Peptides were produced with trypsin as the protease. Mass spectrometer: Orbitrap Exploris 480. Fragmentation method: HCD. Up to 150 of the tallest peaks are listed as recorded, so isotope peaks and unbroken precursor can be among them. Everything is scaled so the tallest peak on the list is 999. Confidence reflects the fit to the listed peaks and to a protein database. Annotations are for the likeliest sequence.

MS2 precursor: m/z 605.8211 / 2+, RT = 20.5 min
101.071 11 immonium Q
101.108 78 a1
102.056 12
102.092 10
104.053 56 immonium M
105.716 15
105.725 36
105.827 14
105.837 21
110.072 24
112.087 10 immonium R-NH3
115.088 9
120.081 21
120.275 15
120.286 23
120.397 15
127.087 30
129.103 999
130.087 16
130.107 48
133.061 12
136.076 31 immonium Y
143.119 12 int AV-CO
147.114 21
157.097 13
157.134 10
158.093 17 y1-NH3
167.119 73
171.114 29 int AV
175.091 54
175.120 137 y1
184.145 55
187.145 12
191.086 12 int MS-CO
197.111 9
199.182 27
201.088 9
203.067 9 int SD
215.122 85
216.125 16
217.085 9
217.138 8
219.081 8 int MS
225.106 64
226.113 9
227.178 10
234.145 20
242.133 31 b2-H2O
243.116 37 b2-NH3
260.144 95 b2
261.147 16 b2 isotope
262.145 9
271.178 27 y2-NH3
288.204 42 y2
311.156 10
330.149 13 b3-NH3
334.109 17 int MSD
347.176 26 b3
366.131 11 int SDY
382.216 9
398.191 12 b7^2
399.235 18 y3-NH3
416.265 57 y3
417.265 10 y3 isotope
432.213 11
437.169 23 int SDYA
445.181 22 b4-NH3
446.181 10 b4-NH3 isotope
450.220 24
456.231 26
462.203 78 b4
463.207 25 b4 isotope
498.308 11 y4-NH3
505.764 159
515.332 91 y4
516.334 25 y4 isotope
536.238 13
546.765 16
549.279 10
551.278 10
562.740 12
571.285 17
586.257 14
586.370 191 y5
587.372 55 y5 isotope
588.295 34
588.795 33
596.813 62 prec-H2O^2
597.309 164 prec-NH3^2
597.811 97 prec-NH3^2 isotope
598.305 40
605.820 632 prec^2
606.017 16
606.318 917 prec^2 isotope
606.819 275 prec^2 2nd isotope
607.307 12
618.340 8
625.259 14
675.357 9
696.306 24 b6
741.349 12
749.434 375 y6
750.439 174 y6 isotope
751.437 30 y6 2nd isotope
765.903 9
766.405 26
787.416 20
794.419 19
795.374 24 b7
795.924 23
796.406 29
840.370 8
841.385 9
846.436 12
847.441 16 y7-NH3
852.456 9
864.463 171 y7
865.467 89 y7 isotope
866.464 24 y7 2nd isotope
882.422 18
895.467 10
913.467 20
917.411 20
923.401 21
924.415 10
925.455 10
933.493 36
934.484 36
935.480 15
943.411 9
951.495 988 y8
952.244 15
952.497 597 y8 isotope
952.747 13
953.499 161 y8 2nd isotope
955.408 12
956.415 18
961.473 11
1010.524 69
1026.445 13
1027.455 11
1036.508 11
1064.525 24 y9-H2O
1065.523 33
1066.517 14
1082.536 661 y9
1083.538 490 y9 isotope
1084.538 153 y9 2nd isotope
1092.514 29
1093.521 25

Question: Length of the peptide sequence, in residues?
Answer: The peptide has 10 residues.

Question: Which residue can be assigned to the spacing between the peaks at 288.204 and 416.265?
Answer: Observed 128.061, residue mass 128.059, matched to glutamine (Q).

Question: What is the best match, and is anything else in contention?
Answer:
* KMSDYAVQLR (0.99)

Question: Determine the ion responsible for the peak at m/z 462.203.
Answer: mz=462.203; ion=b4; description=the first 4 residues (KMSD), charge 1+

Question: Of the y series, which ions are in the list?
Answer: y1, y2, y3, y4, y5, y6, y7, y8 and y9.

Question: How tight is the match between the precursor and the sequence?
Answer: Referenced to the computed m/z of 605.8161, the error is +8.3 ppm.